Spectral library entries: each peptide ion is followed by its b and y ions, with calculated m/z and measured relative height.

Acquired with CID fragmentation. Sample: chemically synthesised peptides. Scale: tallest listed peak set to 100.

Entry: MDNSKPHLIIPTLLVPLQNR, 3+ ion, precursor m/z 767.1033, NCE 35
314.182	1	y5++
417.220	2	y3+
448.150	2	b4+
462.224	3	b8++
518.766	15	b9++
530.305	1	y4+
575.851	51	y10++
576.245	15	b5+
623.834	3	b11++
627.357	71	y5+
632.393	8	y11++
673.297	1	b6+
674.358	6	b12++
688.935	2	y12++
726.426	25	y6+
730.900	33	b13++
745.477	5	y13++
787.442	40	b14++
810.356	1	b7+
836.976	100	b15++
839.510	21	y7+
862.533	3	y15++
885.503	2	b16++
923.440	1	b8+
942.045	2	b17++
952.594	3	y8+
1006.074	2	b18++
1036.524	7	b9+
1053.641	2	y9+
1063.096	2	b19++
1149.609	26	b10+
1150.694	38	y10+
1263.778	2	y11+

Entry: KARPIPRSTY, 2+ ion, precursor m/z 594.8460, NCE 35
182.081	10	y1+
283.129	8	y2+
356.240	31	b3+
410.269	21	b7++
453.293	3	b4+
453.785	10	b8++
495.280	55	y8++
504.309	42	b9++
526.262	3	y4+
530.799	16	y9++
566.377	24	b5+
623.315	13	y5+
736.399	3	y6+
833.452	100	y7+
906.563	5	b8+
989.553	5	y8+
1007.611	10	b9+

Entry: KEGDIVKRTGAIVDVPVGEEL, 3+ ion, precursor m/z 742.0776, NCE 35
261.145	2	y2+
447.209	2	y4+
543.277	6	b5+
578.328	3	b11++
634.870	6	b12++
642.346	3	b6+
643.330	23	y6+
684.404	9	b13++
727.896	3	y14++
791.944	77	y15++
839.978	3	b16++
841.478	12	y16++
857.425	2	y8+
889.512	82	b17++
918.023	23	b18++
926.542	6	b8+
955.533	2	y18++
956.494	2	y9+
982.544	100	b19++
984.044	23	y19++
1047.066	45	b20++
1048.565	10	y20++

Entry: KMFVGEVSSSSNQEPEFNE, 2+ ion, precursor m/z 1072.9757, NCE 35
407.211	2	b3+
409.172	6	y3+
506.280	7	b4+
563.301	1	b5+
635.267	82	y5+
692.344	9	b6+
755.846	1	b14++
764.310	12	y6+
791.412	35	b7+
868.893	2	b16++
878.444	14	b8+
892.368	5	y7+
942.428	18	b17++
965.476	11	b9+
999.449	25	b18++
1006.411	7	y8+
1052.508	11	b10+
1093.443	6	y9+
1139.540	6	b11+
1180.475	7	y10+
1253.583	8	b12+
1267.507	8	y11+
1354.539	21	y12+
1381.642	19	b13+
1453.608	5	y13+
1510.684	100	b14+
1639.672	7	y15+
1736.780	7	b16+
1738.740	5	y16+
1883.848	3	b17+
1885.809	3	y17+